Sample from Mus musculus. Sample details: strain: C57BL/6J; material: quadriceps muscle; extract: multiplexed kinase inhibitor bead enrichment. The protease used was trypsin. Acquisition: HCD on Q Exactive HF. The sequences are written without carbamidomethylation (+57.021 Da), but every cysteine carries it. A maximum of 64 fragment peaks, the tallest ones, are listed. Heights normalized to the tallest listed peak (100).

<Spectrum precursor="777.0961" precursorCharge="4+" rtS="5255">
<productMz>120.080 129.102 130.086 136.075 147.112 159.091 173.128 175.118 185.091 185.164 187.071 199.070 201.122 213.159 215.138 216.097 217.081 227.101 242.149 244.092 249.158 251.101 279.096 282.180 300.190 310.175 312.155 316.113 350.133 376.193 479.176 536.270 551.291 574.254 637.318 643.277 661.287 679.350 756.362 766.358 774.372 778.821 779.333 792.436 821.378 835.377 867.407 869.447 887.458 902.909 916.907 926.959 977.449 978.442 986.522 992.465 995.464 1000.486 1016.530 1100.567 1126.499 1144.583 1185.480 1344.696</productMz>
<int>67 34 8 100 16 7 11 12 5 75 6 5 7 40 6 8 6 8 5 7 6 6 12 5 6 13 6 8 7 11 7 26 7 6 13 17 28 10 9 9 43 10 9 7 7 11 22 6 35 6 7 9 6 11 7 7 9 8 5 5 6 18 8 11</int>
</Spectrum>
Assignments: 147.112 y1, 310.175 y2, 536.270 y4, 637.318 y5, 766.358 y6, 867.407 y7, 995.464 y8, 1126.499 y9, 1185.480 b9, 835.377 b13++, 916.907 b14++, 129.102 y1-H2O, 130.086 y1-NH3, 977.449 y8-H2O, 978.442 y8-NH3, 120.080 Imm-F, 136.075 Imm-Y
Sequence: KYQEDFENMKDQIYFMQTETPEYK (90%)
PTMs: none
Calculated monoisotopic mass: 3104.3783 Da
Precursor mass error: -7.4 ppm